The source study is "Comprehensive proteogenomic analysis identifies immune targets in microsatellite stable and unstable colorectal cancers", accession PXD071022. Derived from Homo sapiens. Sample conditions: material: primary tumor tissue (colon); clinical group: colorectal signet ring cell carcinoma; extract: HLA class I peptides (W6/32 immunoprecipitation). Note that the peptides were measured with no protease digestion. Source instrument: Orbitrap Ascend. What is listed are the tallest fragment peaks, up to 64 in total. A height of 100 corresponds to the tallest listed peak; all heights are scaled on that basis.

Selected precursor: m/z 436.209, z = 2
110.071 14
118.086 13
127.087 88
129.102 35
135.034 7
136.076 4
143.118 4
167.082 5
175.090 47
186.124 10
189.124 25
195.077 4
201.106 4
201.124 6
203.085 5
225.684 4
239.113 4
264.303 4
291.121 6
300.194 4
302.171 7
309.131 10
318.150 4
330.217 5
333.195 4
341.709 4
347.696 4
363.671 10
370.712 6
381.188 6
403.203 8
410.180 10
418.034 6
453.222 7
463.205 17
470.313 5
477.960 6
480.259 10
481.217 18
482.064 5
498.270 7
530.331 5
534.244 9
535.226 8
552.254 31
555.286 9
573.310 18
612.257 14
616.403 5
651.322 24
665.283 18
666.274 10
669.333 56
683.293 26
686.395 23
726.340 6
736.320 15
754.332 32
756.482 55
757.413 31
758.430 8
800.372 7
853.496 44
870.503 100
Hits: {"AMNGHTAAV": "99%"}
Molecular formula: C35H58N12O12S
Monoisotopic mass: 870.4018 Da
Cleavages seen: 7 of 8
Protein match: Ankyrin repeat domain-containing protein 17 (ANKRD17, O75179)
Residues: 1226-1234
Protein's organism: Homo sapiens
Peak identities:
110.071 14 (imm(H))
118.086 13 (y1)
127.087 88 (n/a)
129.102 35 (n/a)
135.034 7 (n/a)
136.076 4 (n/a)
143.118 4 (n/a)
167.082 5 (n/a)
175.090 47 (a2)
186.124 10 (n/a)
189.124 25 (y2)
195.077 4 (n/a)
201.106 4 (n/a)
201.124 6 (n/a)
203.085 5 (b2)
225.684 4 (n/a)
239.113 4 (n/a)
264.303 4 (n/a)
291.121 6 (n/a)
300.194 4 (n/a)
302.171 7 (n/a)
309.131 10 (internal NGH)
318.150 4 (n/a)
330.217 5 (n/a)
333.195 4 (n/a)
341.709 4 (n/a)
347.696 4 (n/a)
363.671 10 (n/a)
370.712 6 (n/a)
381.188 6 (internal HTAA)
403.203 8 (n/a)
410.180 10 (internal NGHT)
418.034 6 (n/a)
453.222 7 (n/a)
463.205 17 (n/a)
470.313 5 (n/a)
477.960 6 (n/a)
480.259 10 (y5-H2O)
481.217 18 (n/a)
482.064 5 (n/a)
498.270 7 (y5)
530.331 5 (n/a)
534.244 9 (n/a)
535.226 8 (n/a)
552.254 31 (n/a)
555.286 9 (y6)
573.310 18 (n/a)
612.257 14 (b6)
616.403 5 (n/a)
651.322 24 (y7-H2O)
665.283 18 (b7-H2O)
666.274 10 (b7-NH3)
669.333 56 (y7)
683.293 26 (b7)
686.395 23 (n/a)
726.340 6 (a8)
736.320 15 (b8-H2O)
754.332 32 (b8)
756.482 55 (n/a)
757.413 31 (n/a)
758.430 8 (n/a)
800.372 7 (y8)
853.496 44 (n/a)
870.503 100 (n/a)